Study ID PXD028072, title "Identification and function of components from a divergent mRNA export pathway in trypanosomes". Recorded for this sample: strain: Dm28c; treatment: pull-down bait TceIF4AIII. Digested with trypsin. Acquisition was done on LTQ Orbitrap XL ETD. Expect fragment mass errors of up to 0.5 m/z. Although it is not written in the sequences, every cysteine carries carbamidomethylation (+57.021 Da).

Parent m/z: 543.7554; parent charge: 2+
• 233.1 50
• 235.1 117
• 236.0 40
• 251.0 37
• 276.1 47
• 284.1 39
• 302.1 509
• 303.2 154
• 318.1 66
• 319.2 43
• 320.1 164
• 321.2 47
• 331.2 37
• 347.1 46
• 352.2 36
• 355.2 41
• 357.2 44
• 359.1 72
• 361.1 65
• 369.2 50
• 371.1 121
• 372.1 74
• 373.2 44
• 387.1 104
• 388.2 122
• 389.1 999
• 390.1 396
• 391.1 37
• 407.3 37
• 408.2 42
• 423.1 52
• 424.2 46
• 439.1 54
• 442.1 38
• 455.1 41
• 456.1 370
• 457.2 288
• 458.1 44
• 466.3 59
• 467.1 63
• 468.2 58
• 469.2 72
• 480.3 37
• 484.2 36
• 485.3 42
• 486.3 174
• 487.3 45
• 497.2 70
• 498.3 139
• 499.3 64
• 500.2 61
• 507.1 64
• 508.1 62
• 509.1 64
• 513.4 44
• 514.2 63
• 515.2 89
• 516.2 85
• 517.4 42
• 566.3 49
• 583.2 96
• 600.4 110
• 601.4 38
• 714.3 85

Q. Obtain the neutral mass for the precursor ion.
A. Result 1085.496 Da; calc: (m/z − 1.00728) × 2.

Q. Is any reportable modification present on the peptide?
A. Negative.

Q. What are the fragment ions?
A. 389.1: y3, 302.1: b3, 486.3: y4, 371.1: y3-18, 600.4: y5, 583.2: b6-18, 714.3: y6, 276.1: y2, 284.1: b3-18, 601.4: y5 M+1

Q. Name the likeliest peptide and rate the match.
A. EGDANNPLEK, near certain